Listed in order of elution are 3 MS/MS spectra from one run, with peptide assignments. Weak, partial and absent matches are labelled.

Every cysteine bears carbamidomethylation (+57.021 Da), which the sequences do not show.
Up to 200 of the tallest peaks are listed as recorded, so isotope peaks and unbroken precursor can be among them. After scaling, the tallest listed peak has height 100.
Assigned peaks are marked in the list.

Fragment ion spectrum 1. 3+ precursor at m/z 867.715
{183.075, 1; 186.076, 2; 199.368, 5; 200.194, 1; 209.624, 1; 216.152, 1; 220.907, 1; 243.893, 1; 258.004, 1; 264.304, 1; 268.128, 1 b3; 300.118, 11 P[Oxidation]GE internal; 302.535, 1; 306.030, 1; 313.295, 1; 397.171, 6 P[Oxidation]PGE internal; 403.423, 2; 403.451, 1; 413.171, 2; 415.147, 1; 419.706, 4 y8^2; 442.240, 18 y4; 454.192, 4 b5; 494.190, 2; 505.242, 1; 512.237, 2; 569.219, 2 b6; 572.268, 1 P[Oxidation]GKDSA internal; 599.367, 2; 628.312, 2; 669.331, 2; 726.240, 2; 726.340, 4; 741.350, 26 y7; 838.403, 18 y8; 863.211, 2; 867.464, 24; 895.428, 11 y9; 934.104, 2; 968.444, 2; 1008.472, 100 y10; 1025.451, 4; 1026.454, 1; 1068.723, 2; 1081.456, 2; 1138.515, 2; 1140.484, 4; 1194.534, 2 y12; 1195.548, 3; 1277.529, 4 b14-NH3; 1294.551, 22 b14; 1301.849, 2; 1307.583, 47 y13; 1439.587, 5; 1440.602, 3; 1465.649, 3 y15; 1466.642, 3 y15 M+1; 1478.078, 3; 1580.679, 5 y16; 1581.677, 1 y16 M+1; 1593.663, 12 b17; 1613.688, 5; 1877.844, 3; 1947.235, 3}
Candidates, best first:
#1 GP[Oxidation]PGEDGPP[Oxidation]GKDSAP[Oxidation]GEP[Oxidation]GPP[Oxidation]GEP[Oxidation]GPR (0.35)
#2 GPP[Oxidation]GEDGP[Oxidation]PGKDSAP[Oxidation]GEP[Oxidation]GPP[Oxidation]GEP[Oxidation]GPR (0.35)
The peaks do not settle the modification site.
Precursor neutral mass: 2600.123 Da

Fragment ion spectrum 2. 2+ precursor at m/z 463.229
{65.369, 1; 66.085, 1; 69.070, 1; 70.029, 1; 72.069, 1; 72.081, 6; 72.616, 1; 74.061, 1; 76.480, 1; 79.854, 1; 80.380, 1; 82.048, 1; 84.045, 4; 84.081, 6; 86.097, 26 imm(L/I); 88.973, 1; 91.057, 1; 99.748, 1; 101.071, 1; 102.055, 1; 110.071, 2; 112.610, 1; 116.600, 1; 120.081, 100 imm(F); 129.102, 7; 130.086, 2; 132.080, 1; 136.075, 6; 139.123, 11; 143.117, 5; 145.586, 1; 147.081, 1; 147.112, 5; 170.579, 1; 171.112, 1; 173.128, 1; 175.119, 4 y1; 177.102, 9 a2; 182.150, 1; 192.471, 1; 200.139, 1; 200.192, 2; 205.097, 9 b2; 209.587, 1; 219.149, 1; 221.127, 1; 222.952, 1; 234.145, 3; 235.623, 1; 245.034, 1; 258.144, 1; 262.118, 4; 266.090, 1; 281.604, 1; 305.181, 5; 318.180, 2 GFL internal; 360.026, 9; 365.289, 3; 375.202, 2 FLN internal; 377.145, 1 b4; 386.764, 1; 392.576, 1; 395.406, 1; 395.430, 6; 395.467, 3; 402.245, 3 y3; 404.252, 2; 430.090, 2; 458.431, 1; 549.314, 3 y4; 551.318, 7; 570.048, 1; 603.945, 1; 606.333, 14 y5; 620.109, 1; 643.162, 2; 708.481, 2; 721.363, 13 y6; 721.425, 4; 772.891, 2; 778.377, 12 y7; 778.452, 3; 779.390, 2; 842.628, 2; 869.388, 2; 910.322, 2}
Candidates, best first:
#1 FGN[Deamidated]GFLNR (0.99)
Backbone bonds with an ion: 6 of 7
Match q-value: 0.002
Precursor neutral mass: 924.443 Da

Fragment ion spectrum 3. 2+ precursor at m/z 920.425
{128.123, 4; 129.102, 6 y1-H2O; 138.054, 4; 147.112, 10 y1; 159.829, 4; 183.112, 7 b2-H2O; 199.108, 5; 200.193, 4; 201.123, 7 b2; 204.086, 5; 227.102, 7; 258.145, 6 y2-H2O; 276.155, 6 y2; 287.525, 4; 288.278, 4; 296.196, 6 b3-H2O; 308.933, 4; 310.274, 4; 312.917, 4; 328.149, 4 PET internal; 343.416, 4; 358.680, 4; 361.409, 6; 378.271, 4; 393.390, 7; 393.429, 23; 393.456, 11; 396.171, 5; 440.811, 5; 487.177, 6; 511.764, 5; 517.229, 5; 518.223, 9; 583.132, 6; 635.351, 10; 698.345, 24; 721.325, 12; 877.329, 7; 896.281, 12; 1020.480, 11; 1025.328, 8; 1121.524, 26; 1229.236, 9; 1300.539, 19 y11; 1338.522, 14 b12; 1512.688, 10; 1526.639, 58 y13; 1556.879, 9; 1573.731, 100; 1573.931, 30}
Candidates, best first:
#1 VTIPETNDDSDEILEK + a sodium ion in place of a proton (+21.982 Da) (site open) (0.40)
Precursor neutral mass: 1838.835 Da

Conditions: The sample comes from Schistosoma mansoni. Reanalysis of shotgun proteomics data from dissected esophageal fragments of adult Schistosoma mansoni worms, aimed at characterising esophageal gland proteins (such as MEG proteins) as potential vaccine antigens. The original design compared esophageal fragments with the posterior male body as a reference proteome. The digesting enzyme was trypsin. Acquired on Q Exactive HF.